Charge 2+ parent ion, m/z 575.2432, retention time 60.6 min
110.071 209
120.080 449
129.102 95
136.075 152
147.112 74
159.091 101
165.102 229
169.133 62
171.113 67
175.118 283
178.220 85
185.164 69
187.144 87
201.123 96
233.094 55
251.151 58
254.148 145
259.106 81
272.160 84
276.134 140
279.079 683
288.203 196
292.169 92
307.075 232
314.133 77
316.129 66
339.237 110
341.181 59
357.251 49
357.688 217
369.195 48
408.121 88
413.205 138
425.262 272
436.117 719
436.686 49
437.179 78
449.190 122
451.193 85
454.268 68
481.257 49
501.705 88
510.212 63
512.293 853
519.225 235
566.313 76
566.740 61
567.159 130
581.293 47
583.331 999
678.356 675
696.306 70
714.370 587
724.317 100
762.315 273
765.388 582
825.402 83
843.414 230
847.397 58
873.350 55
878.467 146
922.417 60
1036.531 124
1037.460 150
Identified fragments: 110.07 Imm-H, 136.08 Imm-Y, 175.12 y1, 251.15 int. HL, 279.08 a2, 288.20 y2, 292.17 y5^2, 307.08 b2, 357.69 y6^2, 408.12 a3, 413.21 y7-H2O^2, 425.26 y3, 436.12 b3, 512.29 y4, 567.16 b4, 583.33 y5, 714.37 y6, 825.40 y7-H2O, 843.41 y7
Best match: C[Pyro-carbamidomethyl]YEMASHLR (0.75)

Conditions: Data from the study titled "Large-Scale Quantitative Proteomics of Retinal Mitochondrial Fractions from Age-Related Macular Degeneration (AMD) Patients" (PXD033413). The sample originates from Homo sapiens. The protease used was trypsin. Run on Orbitrap Fusion Lumos.